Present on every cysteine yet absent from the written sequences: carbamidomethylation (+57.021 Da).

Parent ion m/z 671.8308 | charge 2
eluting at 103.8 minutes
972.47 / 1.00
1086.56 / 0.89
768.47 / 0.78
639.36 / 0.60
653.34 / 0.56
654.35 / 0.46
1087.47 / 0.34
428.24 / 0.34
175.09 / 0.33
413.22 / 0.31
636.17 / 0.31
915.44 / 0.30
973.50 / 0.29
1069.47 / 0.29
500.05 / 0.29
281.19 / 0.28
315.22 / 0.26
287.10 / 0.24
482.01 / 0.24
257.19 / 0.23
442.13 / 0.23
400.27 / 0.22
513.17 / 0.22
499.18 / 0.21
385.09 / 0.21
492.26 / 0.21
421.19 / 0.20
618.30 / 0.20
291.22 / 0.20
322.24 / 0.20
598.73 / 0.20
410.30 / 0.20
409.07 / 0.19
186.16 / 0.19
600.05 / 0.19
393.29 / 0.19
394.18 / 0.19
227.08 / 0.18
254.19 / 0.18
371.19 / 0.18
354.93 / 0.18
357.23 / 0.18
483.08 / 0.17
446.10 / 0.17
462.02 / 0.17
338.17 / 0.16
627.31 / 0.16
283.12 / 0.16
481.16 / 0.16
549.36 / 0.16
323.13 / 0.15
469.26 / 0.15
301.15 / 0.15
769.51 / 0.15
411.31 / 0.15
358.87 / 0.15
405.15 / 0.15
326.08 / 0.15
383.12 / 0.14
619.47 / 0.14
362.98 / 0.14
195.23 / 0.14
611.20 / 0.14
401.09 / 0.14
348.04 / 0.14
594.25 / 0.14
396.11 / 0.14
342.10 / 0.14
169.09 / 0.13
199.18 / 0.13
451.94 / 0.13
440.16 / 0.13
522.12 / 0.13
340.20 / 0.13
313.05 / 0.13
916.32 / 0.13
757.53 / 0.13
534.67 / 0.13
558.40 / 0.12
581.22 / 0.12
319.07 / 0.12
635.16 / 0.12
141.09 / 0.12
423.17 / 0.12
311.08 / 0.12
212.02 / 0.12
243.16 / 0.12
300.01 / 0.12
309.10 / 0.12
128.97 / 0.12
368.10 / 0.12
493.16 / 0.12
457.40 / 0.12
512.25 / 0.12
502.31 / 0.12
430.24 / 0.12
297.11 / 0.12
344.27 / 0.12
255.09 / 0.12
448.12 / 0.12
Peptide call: AGQNGFEFAVFR
Confidence: 99%
Alternative assignments: nothing close
Modified residues: none
Chemical formula: C62H87N17O17
Monoisotopic mass: 1341.6466 Da
Precursor error: +0.3 ppm
Protein: Cupin type-1 domain-containing protein (LOC101252924, A0A3Q7I4W4)
Location: 413-424
Neutral mass: 1341.647 Da
Fragment ions:
175.09 y1
257.19 b3
322.24 y2
371.19 b4
421.19 y3
428.24 b5
492.26 y4
636.17 y11²⁺
639.36 y5
768.47 y6
769.51 y6 M+1
915.44 y7
916.32 y7 M+1
972.47 y8
973.50 y8 M+1
1069.47 y9-NH3
1086.56 y9
1087.47 y9 M+1

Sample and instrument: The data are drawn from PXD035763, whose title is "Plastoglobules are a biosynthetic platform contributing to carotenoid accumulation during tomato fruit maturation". The sample was prepared from Solanum lycopersicum. Enzymatic digestion was performed using trypsin. Data acquired on Orbitrap Exploris 480. Fragment masses are of low resolution, good to about 0.5 m/z.